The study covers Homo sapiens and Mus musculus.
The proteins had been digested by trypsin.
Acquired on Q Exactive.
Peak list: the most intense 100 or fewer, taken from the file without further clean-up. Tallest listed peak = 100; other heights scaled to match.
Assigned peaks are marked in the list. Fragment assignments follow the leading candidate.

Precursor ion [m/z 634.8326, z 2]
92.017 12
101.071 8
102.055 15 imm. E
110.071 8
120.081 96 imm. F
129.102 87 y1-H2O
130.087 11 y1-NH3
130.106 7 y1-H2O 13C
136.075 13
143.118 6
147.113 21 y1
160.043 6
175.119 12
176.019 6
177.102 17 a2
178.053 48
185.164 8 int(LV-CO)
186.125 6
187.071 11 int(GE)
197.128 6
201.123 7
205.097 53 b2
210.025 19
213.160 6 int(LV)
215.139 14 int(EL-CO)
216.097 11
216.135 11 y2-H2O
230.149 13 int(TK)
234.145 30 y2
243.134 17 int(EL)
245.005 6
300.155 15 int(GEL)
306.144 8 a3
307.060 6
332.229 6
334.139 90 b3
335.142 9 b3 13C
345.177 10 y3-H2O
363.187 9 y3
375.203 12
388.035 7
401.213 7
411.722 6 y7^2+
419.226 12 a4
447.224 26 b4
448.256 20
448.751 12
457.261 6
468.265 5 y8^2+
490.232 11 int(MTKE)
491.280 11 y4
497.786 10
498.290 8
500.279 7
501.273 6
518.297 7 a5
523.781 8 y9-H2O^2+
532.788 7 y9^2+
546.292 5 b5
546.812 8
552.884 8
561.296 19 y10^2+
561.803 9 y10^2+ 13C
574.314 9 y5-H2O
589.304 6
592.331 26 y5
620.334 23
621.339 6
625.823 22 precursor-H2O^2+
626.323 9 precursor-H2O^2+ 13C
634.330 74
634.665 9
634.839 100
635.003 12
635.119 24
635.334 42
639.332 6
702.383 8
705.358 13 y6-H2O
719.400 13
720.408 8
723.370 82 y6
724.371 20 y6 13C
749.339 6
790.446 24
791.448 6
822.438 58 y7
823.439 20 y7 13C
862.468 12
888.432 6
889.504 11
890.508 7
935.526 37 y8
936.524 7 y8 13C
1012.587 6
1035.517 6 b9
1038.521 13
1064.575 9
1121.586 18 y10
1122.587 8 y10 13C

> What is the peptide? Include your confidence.
  FGELVMTKESK [99%]
Further peaks fit a co-eluting peptide: SQGKVLQATVVAVGSGSKGK/3 at m/z 634.36, with b2 216.097, y3 332.229, b4 401.213, b5 500.279, y7 620.334, y8 719.400, y9 790.446, y10 889.504